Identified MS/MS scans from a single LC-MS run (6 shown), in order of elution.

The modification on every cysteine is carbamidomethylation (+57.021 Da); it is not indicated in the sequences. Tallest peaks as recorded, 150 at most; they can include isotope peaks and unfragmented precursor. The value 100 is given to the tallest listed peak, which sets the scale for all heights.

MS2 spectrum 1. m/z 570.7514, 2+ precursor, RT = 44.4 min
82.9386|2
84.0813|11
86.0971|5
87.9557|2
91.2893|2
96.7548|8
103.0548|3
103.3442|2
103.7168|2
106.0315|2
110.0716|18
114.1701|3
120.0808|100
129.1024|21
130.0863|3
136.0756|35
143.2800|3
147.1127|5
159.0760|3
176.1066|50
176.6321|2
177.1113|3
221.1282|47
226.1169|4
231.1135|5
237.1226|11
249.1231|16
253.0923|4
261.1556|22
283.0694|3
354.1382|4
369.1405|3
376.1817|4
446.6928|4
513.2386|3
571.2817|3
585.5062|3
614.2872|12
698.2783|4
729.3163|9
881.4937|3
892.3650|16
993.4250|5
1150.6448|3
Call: FTYDTHDNK (confidence 99%)
Theoretical neutral mass: 1139.4884 Da
Precursor mass error: -0.1 ppm
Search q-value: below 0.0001
Protein: Lysosome-associated membrane glycoprotein 5 (TRIADDRAFT_63491, B3RKY6)
Annotation:
imm. K-NH3: 84.0813
imm. H: 110.0716
imm. F: 120.0808
y(1)-H2O: 129.1024
y(1)-NH3: 130.0863
imm. Y: 136.0756
y(1): 147.1127
a(2): 221.1282
b(2)-H2O: 231.1135
b(2): 249.1231
int HD: 253.0923
y(2): 261.1556
int DTH: 354.1382
y(3): 376.1817
y(7)++: 446.6928
y(4): 513.2386
y(5): 614.2872
y(6): 729.3163
y(8): 993.4250

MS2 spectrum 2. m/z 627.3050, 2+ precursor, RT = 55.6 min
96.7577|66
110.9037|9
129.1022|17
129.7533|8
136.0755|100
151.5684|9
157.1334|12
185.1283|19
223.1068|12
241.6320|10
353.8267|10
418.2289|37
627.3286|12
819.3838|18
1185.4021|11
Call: LAYSGDTQPSSK (confidence 90%)
Theoretical neutral mass: 1252.5935 Da
Precursor mass error: +1.5 ppm
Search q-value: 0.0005
Protein: ribonuclease Z (TRIADDRAFT_53943, B3RMG2)
Annotation:
y(1)-H2O: 129.1022
imm. Y: 136.0755
a(2): 157.1334
b(2): 185.1283
y(4): 418.2289
y(8): 819.3838

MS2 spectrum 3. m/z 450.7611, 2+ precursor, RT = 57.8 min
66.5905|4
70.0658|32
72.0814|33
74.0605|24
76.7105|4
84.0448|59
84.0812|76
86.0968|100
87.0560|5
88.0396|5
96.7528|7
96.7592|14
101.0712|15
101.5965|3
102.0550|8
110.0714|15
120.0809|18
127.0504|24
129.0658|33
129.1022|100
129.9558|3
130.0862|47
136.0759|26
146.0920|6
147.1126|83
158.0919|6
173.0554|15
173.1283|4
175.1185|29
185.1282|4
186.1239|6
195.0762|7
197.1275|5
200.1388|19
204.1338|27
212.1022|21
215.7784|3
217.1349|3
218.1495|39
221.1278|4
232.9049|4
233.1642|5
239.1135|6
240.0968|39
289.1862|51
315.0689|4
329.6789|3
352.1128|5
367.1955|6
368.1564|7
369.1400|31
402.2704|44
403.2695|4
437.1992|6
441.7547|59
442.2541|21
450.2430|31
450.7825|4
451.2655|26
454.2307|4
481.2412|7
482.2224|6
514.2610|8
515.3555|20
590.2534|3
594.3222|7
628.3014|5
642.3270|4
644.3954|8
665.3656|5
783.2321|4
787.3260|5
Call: QQEIIAAK (confidence 99%)
Theoretical neutral mass: 899.5076 Da
Precursor mass error: +0.0 ppm
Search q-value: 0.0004
Protein: Splicing factor 3B subunit 3 (TRIADDRAFT_49802, B3RJF1)
Annotation:
imm. E-H2O: 84.0448
imm. K-NH3: 84.0812
imm. L/I: 86.0968
a(1): 101.0712
imm. E: 102.0550
y(1)-H2O: 129.1022
y(1)-NH3: 130.0862
y(1): 147.1126
int IA: 185.1282
y(2)-H2O: 200.1388
y(2): 218.1495
b(2)-H2O: 239.1135
b(2)-NH3: 240.0968
y(3): 289.1862
b(3)-H2O: 368.1564
b(3)-NH3: 369.1400
y(4): 402.2704
p-H2O++: 441.7547
p-H2O++ M+1: 442.2541
b(4)-H2O: 481.2412
b(4)-NH3: 482.2224
y(5): 515.3555
b(5)-H2O: 594.3222
y(6): 644.3954
b(6)-H2O: 665.3656

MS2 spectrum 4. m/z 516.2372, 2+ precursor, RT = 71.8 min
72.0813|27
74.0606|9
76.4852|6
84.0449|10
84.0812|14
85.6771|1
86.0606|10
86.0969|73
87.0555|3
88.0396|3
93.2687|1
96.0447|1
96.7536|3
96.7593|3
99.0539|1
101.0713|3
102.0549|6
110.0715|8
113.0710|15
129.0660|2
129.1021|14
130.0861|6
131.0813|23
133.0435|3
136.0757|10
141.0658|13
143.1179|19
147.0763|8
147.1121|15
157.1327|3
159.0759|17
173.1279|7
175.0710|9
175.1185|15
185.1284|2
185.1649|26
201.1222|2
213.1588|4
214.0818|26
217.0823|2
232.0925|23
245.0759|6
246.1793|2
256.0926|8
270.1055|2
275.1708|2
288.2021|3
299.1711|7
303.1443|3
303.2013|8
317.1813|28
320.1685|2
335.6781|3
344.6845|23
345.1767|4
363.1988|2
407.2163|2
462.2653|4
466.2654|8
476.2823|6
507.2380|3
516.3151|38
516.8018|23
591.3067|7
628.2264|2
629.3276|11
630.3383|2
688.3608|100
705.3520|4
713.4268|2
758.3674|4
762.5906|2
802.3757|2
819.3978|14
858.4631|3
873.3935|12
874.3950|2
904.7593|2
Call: GTDEYYGVK (confidence 99%)
Theoretical neutral mass: 1030.4607 Da
Precursor mass error: -0.9 ppm
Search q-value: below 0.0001
Protein: Aminotransferase class I/classII large domain-containing protein (TRIADDRAFT_58555, B3S310)
Annotation:
imm. V: 72.0813
imm. T: 74.0606
imm. E-H2O: 84.0449
imm. K-NH3: 84.0812
imm. D: 88.0396
imm. E: 102.0549
y(1)-H2O: 129.1021
y(1)-NH3: 130.0861
a(2): 131.0813
imm. Y: 136.0757
b(2)-H2O: 141.0658
y(1): 147.1121
b(2): 159.0759
y(2): 246.1793
b(3)-H2O: 256.0926
y(3): 303.2013
y(4): 466.2654
y(5): 629.3276
y(6): 758.3674
y(7): 873.3935
y(7) M+1: 874.3950
Probable second peptide in the scan: SSGIPETSVR (2+, m/z 516.77): b(2) 175.0710, y(1) 175.1185, b(3) 232.0925, b(4) 345.1767, y(4) 462.2653, y(5) 591.3067, y(6) 688.3608, y(8) 858.4631

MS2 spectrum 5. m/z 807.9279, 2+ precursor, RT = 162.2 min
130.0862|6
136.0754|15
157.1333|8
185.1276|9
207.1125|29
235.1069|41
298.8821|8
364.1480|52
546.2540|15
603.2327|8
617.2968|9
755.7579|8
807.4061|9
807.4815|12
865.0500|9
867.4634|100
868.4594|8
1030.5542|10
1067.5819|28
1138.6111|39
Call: YAEIASLPGLHSASAK (confidence 90%)
Theoretical neutral mass: 1613.8413 Da
Precursor mass error: -0.0 ppm
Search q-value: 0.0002
Protein: Pre-mRNA-processing factor 19 (TRIADDRAFT_64168, B3S516)
Annotation:
y(1)-NH3: 130.0862
imm. Y: 136.0754
int IA-CO: 157.1333
int IA: 185.1276
a(2): 207.1125
b(2): 235.1069
b(3): 364.1480
b(6)-H2O: 617.2968
y(9): 867.4634
y(9) M+1: 868.4594
y(11): 1067.5819
y(12): 1138.6111

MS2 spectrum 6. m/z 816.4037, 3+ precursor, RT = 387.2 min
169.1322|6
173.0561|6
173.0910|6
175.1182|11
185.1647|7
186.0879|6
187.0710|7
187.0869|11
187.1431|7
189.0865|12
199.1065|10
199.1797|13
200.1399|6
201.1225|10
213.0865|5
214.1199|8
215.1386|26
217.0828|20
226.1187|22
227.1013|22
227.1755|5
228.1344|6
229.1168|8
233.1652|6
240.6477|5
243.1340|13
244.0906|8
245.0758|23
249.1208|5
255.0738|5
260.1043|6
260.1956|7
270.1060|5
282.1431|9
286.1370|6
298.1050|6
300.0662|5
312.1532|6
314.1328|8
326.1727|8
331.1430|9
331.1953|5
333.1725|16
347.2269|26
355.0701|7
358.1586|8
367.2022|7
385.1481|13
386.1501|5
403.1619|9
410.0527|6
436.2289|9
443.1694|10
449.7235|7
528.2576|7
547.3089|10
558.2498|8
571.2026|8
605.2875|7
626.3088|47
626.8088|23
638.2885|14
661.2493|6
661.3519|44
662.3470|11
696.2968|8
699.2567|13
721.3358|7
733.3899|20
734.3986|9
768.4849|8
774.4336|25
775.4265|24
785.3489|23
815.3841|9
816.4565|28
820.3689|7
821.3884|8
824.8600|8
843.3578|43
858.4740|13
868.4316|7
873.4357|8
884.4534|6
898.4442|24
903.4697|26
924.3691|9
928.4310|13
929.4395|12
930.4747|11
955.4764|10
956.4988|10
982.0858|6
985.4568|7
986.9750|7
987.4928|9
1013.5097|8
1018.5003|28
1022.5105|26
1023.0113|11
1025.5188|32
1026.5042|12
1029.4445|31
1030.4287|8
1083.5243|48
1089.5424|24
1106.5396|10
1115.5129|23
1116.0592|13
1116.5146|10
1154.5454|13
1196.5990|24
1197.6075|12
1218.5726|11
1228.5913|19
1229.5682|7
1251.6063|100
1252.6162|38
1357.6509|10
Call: SANIHDFIQGLPESYETLVGEK (confidence 90%)
Theoretical neutral mass: 2446.2016 Da
Precursor mass error: -5.0 ppm
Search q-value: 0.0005
Protein: Uncharacterized protein (TRIADDRAFT_54424, B3RRZ9)
Annotation:
int VGE: 286.1370
int PES: 314.1328
y(3): 333.1725
int ANIH: 436.2289
b(8)++: 449.7235
y(11)++: 626.3088
y(11)++ M+1: 626.8088
b(6): 638.2885
y(7): 775.4265
b(7): 785.3489
b(8): 898.4442
y(18)-H2O++: 1022.5105
y(18)-H2O++ M+1: 1023.0113
y(9): 1025.5188
b(9): 1026.5042
b(10): 1083.5243
y(10): 1154.5454
b(11): 1196.5990
b(11) M+1: 1197.6075
y(11): 1251.6063
y(11) M+1: 1252.6162
Probable second peptide in the scan: DTWANLREELEADELNAESLK (3+, m/z 816.06): b(2) 217.0828, y(2) 260.1956, y(3) 347.2269, b(3) 403.1619, y(5) 547.3089, y(6) 661.3519, y(7) 774.4336, y(9) 1018.5003, y(10) 1089.5424, b(9) 1115.5129, b(10) 1228.5913

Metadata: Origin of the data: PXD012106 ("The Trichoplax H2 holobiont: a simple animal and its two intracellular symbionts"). Organism: Trichoplax sp. H2. Sample details: material: whole animals. Proteins were subjected to digestion with trypsin. For these measurements the instrument was Q Exactive and fragmentation was done by HCD.